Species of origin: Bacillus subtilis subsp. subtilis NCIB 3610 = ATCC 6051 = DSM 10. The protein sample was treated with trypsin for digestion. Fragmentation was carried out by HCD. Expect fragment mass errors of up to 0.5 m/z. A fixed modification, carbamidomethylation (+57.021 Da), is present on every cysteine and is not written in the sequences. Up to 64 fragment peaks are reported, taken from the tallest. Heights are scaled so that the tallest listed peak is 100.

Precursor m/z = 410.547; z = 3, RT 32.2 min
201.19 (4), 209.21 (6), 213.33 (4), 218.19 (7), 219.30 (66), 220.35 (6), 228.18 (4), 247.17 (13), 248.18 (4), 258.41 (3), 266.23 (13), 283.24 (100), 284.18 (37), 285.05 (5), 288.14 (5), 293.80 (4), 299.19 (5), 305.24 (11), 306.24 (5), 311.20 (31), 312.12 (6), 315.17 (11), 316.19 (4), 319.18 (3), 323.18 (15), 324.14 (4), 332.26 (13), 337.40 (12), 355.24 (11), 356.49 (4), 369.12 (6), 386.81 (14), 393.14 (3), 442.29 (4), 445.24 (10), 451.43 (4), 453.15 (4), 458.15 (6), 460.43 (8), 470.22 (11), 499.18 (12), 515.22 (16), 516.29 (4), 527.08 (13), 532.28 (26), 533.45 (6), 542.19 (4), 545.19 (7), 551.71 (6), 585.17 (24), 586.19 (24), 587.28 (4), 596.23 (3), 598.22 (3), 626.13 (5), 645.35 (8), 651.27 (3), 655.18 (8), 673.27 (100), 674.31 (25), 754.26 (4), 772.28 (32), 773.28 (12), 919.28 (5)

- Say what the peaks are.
  218.19 is y2 +AK, 332.26 is y3 +N, 445.24 is y4 +I, 532.28 is y5 +S, 645.35 is y6 +L, 470.22 is b4, 585.17 is b5 +D, 393.14 is b7^2 +LS, 315.17 is y3-NH3, 453.15 is b4-NH3, 323.18 is b3 or y6^2, 533.45 is y5 13C

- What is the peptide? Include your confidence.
  HGQFDLSINAK 0.99

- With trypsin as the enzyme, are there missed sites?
  No, none.